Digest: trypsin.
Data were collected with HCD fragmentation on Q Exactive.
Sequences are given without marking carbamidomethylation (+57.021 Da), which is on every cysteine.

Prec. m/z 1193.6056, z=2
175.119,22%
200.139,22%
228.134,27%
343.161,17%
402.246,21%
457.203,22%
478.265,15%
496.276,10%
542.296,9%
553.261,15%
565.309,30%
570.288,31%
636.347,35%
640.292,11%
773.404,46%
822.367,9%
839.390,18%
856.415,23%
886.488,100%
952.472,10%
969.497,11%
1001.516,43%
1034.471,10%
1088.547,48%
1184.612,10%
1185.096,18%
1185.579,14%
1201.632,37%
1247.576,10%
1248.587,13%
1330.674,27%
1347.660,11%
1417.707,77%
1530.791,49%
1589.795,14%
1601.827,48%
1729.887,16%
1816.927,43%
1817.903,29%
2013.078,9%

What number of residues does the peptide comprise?
Number of residues: 21.

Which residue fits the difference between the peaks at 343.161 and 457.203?
The observed gap, 114.042, agrees with the residue mass of asparagine (N), 114.043.

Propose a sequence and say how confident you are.
NLDNLSQALSELSN(deam)LHAYNLR
ID confidence: very high
Other possibilities: none

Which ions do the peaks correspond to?
175.119: y_1, 200.139: a_2, 228.134: b_2, 343.161: b_3, 402.246: y_3, 457.203: b_4, 542.296: a_5, 553.261: b_5-NH3, 565.309: y_4, 570.288: b_5, 636.347: y_5, 640.292: b_6-NH3, 773.404: y_6, 839.390: b_8-NH3, 856.415: b_8, 886.488: y_7, 952.472: b_9-NH3, 969.497: b_9, 1001.516: y_8, 1088.547: y_9, 1185.096: precursor-NH3++, 1185.579: b_11, 1201.632: y_10, 1330.674: y_11, 1417.707: y_12, 1530.791: y_13, 1601.827: y_14, 1729.887: y_15, 1816.927: y_16

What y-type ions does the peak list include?
y1, y3, y4, y5, y6, y7, y8, y9, y10, y11, y12, y13, y14, y15 and y16.

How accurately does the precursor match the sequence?
Calc. m/z 1193.6035, error +1.8 ppm.